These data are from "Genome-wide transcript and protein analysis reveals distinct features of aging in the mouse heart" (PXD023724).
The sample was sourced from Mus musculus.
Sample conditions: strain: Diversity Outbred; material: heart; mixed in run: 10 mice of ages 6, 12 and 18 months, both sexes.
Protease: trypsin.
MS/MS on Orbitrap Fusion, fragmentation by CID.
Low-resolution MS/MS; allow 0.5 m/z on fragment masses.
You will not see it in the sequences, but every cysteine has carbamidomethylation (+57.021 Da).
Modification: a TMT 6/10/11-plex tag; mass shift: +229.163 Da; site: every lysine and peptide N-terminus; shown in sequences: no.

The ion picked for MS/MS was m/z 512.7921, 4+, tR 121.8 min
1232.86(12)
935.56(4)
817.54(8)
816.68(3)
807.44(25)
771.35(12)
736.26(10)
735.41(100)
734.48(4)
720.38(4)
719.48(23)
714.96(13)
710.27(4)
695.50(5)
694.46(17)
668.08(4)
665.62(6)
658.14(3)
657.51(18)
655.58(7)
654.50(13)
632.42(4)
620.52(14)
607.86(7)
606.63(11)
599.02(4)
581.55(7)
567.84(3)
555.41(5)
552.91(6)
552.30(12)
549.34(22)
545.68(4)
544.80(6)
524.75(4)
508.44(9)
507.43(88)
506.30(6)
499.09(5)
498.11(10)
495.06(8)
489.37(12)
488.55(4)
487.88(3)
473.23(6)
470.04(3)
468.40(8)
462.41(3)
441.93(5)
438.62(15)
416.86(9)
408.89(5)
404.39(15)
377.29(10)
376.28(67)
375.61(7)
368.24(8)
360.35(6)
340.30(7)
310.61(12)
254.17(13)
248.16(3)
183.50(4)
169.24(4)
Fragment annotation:
254.17,y2++
360.35,y4++
368.24,b5++
376.28,y1
377.29,y1 isotope
408.89,y5++
416.86,b6++
473.23,b7++
487.88,y7++
489.37,y2-H2O
507.43,y2
508.44,y2 isotope
549.34,b3
552.30,y8++
581.55,b9++
606.63,b4
620.52,y3
657.51,y10++
665.62,b11++
714.96,b12++
719.48,y4
720.38,y4 isotope
735.41,b5
736.26,b5 isotope
771.35,b13++
816.68,y5
1232.86,b10
Assignment: YGVGEPLESAPVLMK
Assignment confidence: 0.99
Modifications: only the fixed ones
Intensity explained: 66%
Cleavages seen: 12 of 14
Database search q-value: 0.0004
Protein: Titin (Ttn, A2ASS6)
Residues: 25588-25602
Measured neutral mass: 2047.139 Da
Order taken from the database: Y1-V3